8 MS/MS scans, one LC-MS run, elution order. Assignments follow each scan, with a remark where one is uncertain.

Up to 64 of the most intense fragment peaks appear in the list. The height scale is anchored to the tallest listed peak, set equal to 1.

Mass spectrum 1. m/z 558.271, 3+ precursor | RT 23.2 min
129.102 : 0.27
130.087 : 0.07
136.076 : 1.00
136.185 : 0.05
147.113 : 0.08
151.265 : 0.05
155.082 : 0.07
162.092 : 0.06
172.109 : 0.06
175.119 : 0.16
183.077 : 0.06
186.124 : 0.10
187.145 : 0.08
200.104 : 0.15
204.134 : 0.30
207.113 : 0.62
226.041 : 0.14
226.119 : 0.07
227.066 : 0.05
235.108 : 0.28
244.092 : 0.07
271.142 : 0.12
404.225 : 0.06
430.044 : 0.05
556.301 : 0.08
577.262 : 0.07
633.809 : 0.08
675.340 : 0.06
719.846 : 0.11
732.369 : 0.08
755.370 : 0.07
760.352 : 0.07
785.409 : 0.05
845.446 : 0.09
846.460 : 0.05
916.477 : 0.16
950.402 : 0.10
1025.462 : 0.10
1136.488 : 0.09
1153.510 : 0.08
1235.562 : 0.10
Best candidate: YAATIQSQRGDYN(+0.98)GK [98%]
Modified residues: deamidation on N13
Share of listed intensity explained: 61%
Cleavages seen: 7 of 14
Interpreted peaks: 129.102 y1-H2O, 130.087 y1-NH3, 136.076 imm Y, 147.113 y1, 186.124 y2-H2O, 204.134 y2, 207.113 a2, 235.108 b2, 577.262 y10²⁺, 633.809 y11²⁺, 719.846 y13²⁺, 755.370 y14²⁺, 1025.462 y9, 1136.488 y10-NH3, 1153.510 y10

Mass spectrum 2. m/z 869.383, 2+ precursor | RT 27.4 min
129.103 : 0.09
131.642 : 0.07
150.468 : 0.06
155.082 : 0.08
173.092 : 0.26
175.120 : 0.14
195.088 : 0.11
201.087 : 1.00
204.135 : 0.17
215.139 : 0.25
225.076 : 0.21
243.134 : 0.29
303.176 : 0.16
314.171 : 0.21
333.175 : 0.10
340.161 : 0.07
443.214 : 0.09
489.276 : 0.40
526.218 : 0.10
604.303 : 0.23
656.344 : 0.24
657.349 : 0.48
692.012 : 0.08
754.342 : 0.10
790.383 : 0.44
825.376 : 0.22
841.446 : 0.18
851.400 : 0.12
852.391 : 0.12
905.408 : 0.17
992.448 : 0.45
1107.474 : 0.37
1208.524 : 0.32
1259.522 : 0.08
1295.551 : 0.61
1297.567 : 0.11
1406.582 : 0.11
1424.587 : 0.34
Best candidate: AEIESTDSDWDREK(+57.02) [55%]; else AEIESTDSDWDRE(+57.02)K [20%]; else other [25%]
Interpreted peaks for the leading candidate: 173.092 a2, 201.087 b2, 204.135 y1, 215.139 int EI-CO, 243.134 int EI, 314.171 b3, 333.175 y2, 443.214 b4, 489.276 y3, 604.303 y4, 790.383 y5, 905.408 y6, 992.448 y7, 1107.474 y8, 1208.524 y9, 1295.551 y10, 1406.582 y11-H2O, 1424.587 y11

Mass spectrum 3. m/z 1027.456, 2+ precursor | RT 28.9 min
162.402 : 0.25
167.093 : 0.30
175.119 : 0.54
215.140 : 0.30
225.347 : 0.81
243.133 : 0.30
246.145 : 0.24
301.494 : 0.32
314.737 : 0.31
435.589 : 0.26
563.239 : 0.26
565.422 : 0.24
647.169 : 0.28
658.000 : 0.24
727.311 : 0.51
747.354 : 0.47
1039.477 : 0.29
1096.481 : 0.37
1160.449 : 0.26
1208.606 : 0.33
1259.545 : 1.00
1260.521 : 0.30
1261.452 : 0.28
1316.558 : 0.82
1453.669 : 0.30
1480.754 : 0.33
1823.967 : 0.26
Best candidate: ELATGEHGYGYEGSSFH(+57.02)R [35%]; else other [65%]
Interpreted peaks: 175.119 y1, 215.140 a2, 243.133 b2, 727.311 y12²⁺, 747.354 y6, 1039.477 y8, 1096.481 y9, 1259.545 y10, 1316.558 y11

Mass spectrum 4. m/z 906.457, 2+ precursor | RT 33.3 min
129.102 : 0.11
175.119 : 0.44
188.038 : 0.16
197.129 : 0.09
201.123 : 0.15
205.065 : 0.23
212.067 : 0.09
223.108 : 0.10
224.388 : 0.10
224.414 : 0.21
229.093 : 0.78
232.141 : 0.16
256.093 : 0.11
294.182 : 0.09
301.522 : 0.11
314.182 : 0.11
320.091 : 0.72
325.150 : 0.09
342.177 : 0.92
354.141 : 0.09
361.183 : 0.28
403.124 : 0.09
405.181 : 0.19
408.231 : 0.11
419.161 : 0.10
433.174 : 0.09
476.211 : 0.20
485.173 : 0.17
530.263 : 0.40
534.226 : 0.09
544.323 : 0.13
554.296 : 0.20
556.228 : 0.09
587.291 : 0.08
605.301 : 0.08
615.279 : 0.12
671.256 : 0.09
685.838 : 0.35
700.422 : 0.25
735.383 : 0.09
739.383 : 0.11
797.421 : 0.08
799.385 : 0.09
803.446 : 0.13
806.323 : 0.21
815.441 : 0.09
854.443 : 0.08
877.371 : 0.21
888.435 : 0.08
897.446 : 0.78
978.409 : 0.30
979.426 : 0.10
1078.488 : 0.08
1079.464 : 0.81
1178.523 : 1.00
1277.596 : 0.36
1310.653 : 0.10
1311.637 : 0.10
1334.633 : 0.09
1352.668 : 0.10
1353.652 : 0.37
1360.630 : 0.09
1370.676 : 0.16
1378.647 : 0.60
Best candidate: NNIVPVDEDDRNAIAR with an M+1 precursor [99%]
Modified residues: none
Share of listed intensity explained: 38%
Cleavages seen: 8 of 15
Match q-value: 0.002
Interpreted peaks: 175.119 y1, 212.067 b2-NH3, 229.093 b2, 314.182 a3, 325.150 b3-NH3, 342.177 b3, 530.263 y9²⁺, 544.323 y5, 556.228 int PVDED, 671.256 int PVDEDD, 685.838 y12²⁺, 700.422 y6, 815.441 y7, 897.446 prec-NH3²⁺, 979.426 b9-NH3, 1352.668 y12-H2O, 1353.652 y12-NH3, 1370.676 y12

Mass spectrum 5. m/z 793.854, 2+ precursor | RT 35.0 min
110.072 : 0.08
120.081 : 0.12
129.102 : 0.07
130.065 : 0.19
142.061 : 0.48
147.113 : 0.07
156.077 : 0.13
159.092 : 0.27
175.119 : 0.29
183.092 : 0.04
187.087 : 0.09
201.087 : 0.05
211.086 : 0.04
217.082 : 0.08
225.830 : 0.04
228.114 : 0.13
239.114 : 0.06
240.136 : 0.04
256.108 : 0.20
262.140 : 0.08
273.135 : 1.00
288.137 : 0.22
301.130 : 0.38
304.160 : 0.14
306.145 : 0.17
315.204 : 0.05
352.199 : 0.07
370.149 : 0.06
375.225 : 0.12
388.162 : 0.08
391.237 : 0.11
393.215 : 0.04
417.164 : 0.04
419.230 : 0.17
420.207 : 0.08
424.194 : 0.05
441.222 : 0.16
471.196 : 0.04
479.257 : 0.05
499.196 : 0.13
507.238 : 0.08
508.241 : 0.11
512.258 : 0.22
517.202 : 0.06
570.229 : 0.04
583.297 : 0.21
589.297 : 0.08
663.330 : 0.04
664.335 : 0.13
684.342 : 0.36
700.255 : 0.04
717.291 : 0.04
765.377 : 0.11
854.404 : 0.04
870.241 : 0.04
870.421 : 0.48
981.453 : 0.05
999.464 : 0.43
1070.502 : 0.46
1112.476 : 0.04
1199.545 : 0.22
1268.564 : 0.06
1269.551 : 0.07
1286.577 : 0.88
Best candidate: (+57.02)-GWSEAEWTAAHER [60%]; else other [40%]
Interpreted peaks: 110.072 imm H, 159.092 imm W, 175.119 y1, 201.087 int EA, 217.082 int SE, 273.135 a2, 288.137 int WT, 301.130 b2, 304.160 y2, 370.149 b3-H2O, 388.162 b3, 417.164 int SEAE, 424.194 y3-NH3, 441.222 y3, 499.196 b4-H2O, 512.258 y4, 517.202 b4, 570.229 b5-H2O, 583.297 y5, 684.342 y6, 717.291 b6, 870.421 y7, 981.453 y8-H2O, 999.464 y8, 1070.502 y9, 1199.545 y10, 1268.564 y11-H2O, 1269.551 y11-NH3, 1286.577 y11

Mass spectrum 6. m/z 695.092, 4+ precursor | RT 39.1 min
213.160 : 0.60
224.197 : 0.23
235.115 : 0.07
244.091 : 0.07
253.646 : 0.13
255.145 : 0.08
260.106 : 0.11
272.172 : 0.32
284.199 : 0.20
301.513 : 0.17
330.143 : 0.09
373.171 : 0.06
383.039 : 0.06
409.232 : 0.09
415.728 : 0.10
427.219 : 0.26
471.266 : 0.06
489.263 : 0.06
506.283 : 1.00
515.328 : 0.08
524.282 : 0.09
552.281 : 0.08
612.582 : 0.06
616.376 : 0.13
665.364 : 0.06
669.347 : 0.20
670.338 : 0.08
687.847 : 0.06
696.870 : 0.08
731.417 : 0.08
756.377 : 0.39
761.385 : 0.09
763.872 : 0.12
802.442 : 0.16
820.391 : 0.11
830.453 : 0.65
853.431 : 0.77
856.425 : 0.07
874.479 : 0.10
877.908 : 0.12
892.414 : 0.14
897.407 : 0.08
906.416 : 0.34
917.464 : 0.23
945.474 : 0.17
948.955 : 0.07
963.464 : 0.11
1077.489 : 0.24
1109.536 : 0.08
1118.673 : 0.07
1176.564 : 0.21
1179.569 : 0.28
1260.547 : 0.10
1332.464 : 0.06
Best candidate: LTEAHLDNFRQEAGGN(+0.98)GLPSYPHPR [55%]; else LTEAHLDN(+0.98)FRQEAGGNGLPSYPHPR [25%]; else other [20%]
Interpreted peaks for the leading candidate: 253.646 y4²⁺, 255.145 y2-NH3, 272.172 y2, 409.232 y3, 427.219 y7²⁺, 489.263 y4-NH3, 506.283 y4, 524.282 a5, 552.281 b5, 665.364 b6, 669.347 y5, 756.377 y6, 820.391 b15²⁺, 853.431 y7, 877.908 b16²⁺, 897.407 b17-H2O²⁺, 906.416 b17²⁺

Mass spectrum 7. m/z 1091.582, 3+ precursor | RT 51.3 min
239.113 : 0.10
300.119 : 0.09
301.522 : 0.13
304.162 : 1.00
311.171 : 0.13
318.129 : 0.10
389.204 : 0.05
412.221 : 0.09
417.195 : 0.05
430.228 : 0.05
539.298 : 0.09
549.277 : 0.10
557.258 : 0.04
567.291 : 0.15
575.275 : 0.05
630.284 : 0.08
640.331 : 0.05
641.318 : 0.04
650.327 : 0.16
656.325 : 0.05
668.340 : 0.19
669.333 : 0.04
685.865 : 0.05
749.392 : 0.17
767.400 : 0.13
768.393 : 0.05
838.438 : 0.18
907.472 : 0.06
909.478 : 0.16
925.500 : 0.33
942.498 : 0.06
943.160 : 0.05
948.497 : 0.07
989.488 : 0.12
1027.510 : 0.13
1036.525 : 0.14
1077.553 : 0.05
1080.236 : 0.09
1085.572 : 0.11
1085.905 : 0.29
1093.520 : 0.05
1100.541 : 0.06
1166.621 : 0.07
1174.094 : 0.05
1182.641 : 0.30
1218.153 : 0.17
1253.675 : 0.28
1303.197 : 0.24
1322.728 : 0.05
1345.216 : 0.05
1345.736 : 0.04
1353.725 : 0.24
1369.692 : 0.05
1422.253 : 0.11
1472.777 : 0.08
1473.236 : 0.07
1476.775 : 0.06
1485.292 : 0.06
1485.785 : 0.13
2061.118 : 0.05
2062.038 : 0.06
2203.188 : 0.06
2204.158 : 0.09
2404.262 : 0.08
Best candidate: (+57.02)-GTLTHTVAAPIEIVKGEEGVLNVTRPNDER [40%]; else other [60%]
Interpreted peaks: 239.113 int TH, 304.162 y2, 311.171 b3-H2O, 412.221 b4-H2O, 430.228 b4, 549.277 b5-H2O, 567.291 b5, 630.284 y5, 650.327 b6-H2O, 668.340 b6, 749.392 b7-H2O, 767.400 b7, 838.438 b8, 909.478 b9, 1077.553 y19²⁺, 1085.572 prec-H2O³⁺, 1085.905 prec-NH3³⁺, 1100.541 y9, 1174.094 y21-NH3²⁺, 1182.641 y21²⁺, 1218.153 y22²⁺, 1253.675 y23²⁺, 1303.197 y24²⁺, 1345.216 y25-NH3²⁺, 1353.725 y25²⁺, 1369.692 y12, 1422.253 y26²⁺, 1472.777 y27²⁺, 1476.775 b28-NH3²⁺, 1485.292 b28²⁺, 1485.785 b28²⁺ iso1

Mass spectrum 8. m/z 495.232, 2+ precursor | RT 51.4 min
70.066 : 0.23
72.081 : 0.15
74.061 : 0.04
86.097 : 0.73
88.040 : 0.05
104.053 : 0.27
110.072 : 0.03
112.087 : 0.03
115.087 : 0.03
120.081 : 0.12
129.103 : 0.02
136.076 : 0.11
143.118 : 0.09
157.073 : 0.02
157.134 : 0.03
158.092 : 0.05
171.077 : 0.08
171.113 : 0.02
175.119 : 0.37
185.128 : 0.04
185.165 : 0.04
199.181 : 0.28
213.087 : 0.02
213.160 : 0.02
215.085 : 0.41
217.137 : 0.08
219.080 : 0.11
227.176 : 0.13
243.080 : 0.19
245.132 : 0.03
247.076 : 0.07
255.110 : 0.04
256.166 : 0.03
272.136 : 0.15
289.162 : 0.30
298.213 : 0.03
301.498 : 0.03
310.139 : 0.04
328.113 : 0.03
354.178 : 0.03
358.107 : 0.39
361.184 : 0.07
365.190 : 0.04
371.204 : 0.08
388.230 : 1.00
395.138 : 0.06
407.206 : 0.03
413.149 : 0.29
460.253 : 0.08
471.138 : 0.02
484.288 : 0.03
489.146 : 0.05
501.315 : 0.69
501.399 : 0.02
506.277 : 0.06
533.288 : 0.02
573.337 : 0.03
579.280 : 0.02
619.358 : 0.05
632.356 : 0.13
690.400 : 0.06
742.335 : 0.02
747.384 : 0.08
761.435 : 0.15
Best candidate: C(+39.99)VDMIVNR [75%]; else other [25%]
Interpreted peaks: 72.081 imm V, 86.097 imm L/I, 88.040 imm D, 104.053 imm M, 112.087 imm R-NH3, 158.092 y1-NH3, 175.119 y1, 185.165 int IV-CO, 213.160 int IV, 215.085 a2, 217.137 int MI-CO, 219.080 int DM-CO, 243.080 b2, 245.132 int MI, 247.076 int DM, 272.136 y2-NH3, 289.162 y2, 358.107 b3, 365.190 y6-H2O²⁺, 371.204 y3-NH3, 388.230 y3, 471.138 b4-H2O, 484.288 y4-NH3, 489.146 b4, 501.315 y4, 632.356 y5, 747.384 y6

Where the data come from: The origin of the sample is Streptomyces peucetius subsp. caesius. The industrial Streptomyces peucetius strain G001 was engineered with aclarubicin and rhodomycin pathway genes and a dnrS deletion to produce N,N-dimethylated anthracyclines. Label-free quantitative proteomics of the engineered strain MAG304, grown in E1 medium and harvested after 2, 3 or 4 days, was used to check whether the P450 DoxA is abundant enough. Proteins were subjected to digestion with trypsin. Acquired on Q Exactive HF with HCD.